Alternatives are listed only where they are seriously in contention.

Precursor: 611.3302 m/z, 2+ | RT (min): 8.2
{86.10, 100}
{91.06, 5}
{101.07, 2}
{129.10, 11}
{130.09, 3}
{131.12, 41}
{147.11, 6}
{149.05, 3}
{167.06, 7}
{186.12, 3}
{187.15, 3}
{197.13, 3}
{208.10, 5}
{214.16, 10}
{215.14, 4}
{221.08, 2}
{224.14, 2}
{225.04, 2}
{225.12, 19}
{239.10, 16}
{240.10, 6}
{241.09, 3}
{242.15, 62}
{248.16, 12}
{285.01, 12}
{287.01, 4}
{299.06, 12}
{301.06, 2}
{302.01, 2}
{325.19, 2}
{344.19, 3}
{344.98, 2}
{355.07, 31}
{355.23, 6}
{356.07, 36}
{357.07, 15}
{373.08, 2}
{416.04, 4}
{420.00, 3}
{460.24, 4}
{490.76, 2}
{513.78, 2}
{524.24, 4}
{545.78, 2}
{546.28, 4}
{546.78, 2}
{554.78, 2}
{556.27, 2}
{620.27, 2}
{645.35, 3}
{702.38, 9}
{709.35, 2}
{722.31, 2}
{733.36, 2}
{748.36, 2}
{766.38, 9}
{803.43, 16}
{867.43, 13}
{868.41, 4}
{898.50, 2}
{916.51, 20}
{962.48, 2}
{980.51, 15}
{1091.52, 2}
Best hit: IQLTGGKM(ox)ETK (prob. 0.99)
Formula: C51H92N14O18S
Matched intensity: 60%
Backbone bonds with an ion: 8 of 10
Fragment ions:
{86.10, 100} (imm(L/I))
{91.06, 5} (?)
{101.07, 2} (imm(Q))
{129.10, 11} (y1-H2O)
{130.09, 3} (y1-NH3)
{131.12, 41} (?)
{147.11, 6} (y1)
{149.05, 3} (?)
{167.06, 7} (?)
{186.12, 3} (GK internal)
{187.15, 3} (LT-CO internal)
{197.13, 3} (LT-H2O internal)
{208.10, 5} (?)
{214.16, 10} (a2)
{215.14, 4} (LT internal)
{221.08, 2} (?)
{224.14, 2} (b2-H2O)
{225.04, 2} (?)
{225.12, 19} (b2-NH3)
{239.10, 16} (?)
{240.10, 6} (?)
{241.09, 3} (?)
{242.15, 62} (b2)
{248.16, 12} (y2)
{285.01, 12} (?)
{287.01, 4} (?)
{299.06, 12} (?)
{301.06, 2} (?)
{302.01, 2} (?)
{325.19, 2} (?)
{344.19, 3} (TGGK internal)
{344.98, 2} (?)
{355.07, 31} (?)
{355.23, 6} (b3)
{356.07, 36} (?)
{357.07, 15} (?)
{373.08, 2} (?)
{416.04, 4} (?)
{420.00, 3} (?)
{460.24, 4} (y4-CH4SO)
{490.76, 2} (y9++)
{513.78, 2} (?)
{524.24, 4} (y4)
{545.78, 2} (y10-H2O++)
{546.28, 4} (y10-NH3++)
{546.78, 2} (?)
{554.78, 2} (y10++)
{556.27, 2} (?)
{620.27, 2} (?)
{645.35, 3} (y6-CH4SO)
{702.38, 9} (y7-CH4SO)
{709.35, 2} (y6)
{722.31, 2} (?)
{733.36, 2} (?)
{748.36, 2} (y7-H2O)
{766.38, 9} (y7)
{803.43, 16} (y8-CH4SO)
{867.43, 13} (y8)
{868.41, 4} (?)
{898.50, 2} (?)
{916.51, 20} (y9-CH4SO)
{962.48, 2} (?)
{980.51, 15} (y9)
{1091.52, 2} (y10-NH3)

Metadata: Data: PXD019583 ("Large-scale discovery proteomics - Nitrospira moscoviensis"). The sample material stems from Nitrospira moscoviensis. Conditions of this sample: strain: M-1; genome: NZ_CP011801.1; material: cells; medium: NOB mineral salts medium with nitrite; setting: membrane bioreactor, steady state; extract: membrane protein fraction (DDM solubilised). The sample was digested using trypsin. Mass spectrometer used: Q Exactive.